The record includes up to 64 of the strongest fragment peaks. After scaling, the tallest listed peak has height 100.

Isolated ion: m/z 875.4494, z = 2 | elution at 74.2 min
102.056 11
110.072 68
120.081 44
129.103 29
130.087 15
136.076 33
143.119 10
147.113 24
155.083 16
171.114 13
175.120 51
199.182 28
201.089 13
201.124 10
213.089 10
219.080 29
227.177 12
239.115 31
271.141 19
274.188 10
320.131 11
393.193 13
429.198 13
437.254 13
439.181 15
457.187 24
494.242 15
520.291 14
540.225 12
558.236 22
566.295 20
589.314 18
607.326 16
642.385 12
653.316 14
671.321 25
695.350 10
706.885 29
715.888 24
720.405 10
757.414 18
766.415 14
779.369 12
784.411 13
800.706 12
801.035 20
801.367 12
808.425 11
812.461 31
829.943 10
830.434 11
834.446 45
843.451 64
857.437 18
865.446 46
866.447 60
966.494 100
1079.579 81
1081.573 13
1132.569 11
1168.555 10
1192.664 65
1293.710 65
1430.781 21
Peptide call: M[Oxidation]ATHTLITGLEEYVR
Match confidence: 99%
PTMs: oxidation on M1
Elemental formula: C76H124N20O25S
Calculated monoisotopic mass: 1748.8767 Da
Error: +4.3 ppm
Explained intensity: 73%
Bonds covered: 12 of 14
Protein match: Large proline-rich protein BAG6 (BAG6, P46379)
Protein positions: 806-820
Protein's organism: Homo sapiens
Observed mass: 1748.884 Da
Fragment matches:
imm E 102.056
imm H 110.072
imm Y 136.076
int GL-CO 143.119
b2-CH4SO 155.083
int GL 171.114
y1 175.120
int LI-CO 199.182
b2 219.080
int LI 227.177
int TH 239.115
y2 274.188
b3 320.131
b4-CH4SO 393.193
int GLEE 429.198
y3 437.254
b4-H2O 439.181
b4 457.187
b5-CH4SO 494.242
b5-H2O 540.225
b5 558.236
y4 566.295
b6-CH4SO 607.326
b6-H2O 653.316
b6 671.321
y12-H2O²⁺ 706.885
y12²⁺ 715.888
b7-CH4SO 720.405
y13-H2O²⁺ 757.414
y13²⁺ 766.415
b7 784.411
y6 808.425
parent-CH4SO²⁺ 843.451
y7 865.446
parent-H2O²⁺ 866.447
y8 966.494
y9 1079.579
y10 1192.664
y11 1293.710
y12 1430.781

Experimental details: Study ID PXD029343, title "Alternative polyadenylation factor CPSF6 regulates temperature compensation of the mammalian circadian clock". The sample material stems from Homo sapiens. For digestion, trypsin was used. Run on Q Exactive HF, fragmented with HCD.